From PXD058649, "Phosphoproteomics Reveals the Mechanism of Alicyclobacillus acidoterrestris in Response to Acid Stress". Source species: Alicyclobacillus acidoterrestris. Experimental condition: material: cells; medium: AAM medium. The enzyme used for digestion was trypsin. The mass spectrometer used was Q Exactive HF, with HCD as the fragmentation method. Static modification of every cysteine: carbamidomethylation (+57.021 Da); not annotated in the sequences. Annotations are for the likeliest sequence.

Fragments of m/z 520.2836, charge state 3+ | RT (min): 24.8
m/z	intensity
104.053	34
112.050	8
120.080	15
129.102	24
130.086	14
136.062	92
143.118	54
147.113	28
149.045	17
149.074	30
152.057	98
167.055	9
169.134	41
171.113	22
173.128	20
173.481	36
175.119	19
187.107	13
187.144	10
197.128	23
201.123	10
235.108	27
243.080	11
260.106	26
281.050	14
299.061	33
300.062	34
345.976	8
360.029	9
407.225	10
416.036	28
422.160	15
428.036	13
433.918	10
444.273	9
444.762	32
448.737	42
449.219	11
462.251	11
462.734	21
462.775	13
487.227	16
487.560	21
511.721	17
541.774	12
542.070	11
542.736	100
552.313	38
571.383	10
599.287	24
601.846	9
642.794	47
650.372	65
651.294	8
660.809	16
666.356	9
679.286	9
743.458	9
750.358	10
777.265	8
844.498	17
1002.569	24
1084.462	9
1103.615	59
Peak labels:
ion	m/z
y1+	147.113
y6+	743.458
y7+	844.498
y9+	1002.569
y10+	1103.615
y10++	552.313
y11++	601.846
y12++	650.372
y12+++	433.918
b2+	260.106
y1-H2O+	129.102
y1-NH3+	130.086
b2-NH3+	243.080
imm. M	104.053
What it could be:
1. MQPVTGTTNVNRLK - high, 99%
Modified residues: none; Monoisotopic mass: 1557.8297 Da; Bond coverage: 7 of 13; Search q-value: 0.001; Order not fixed by the main ion series: M1-Q2, G6-T7, N9-L13